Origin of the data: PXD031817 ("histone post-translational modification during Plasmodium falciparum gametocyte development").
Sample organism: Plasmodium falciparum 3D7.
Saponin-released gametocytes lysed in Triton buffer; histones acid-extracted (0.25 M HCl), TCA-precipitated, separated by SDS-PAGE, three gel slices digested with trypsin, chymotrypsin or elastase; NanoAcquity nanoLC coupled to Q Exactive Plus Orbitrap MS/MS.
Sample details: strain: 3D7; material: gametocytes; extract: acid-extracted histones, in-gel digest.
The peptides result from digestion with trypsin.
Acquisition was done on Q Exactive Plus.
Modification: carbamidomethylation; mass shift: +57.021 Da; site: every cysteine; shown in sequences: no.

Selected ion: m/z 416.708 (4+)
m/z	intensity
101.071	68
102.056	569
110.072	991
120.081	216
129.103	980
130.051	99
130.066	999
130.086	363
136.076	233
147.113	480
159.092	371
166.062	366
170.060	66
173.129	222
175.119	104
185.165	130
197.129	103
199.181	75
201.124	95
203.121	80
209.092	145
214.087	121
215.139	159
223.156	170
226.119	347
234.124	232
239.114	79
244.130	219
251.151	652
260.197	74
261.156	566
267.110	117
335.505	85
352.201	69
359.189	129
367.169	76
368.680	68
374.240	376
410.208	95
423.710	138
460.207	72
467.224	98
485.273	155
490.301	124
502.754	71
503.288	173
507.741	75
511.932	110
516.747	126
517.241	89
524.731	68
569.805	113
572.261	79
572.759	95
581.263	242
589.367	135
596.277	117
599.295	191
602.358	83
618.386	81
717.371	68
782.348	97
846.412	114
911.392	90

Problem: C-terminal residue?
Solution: Lysine [K].

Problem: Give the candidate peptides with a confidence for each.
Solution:
1. IHTVEHEWEELNK (confidence 99%)

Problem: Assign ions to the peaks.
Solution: 102.056 [imm. E], 110.072 [imm. H], 129.103 [y(1)-18], 130.086 [y(1)-17], 147.113 [y(1)], 159.092 [imm. W], 173.129 [int. TV-28], 201.124 [int. TV], 223.156 [a(2)], 239.114 [int. HT], 244.130 [y(2)-17], 251.151 [b(2)], 261.156 [y(2)], 267.110 [int. EH], 352.201 [b(3)], 359.189 [b(6)^2], 374.240 [y(3)], 423.710 [b(7)^2], 467.224 [int. HTVE], 485.273 [y(4)-18], 503.288 [y(4)], 507.741 [b(8)-18^2], 516.747 [b(8)^2], 572.261 [b(9)-18^2], 572.759 [b(9)-18^2 M+1], 717.371 [b(6)], 846.412 [b(7)]

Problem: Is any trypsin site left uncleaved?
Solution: Count: 0.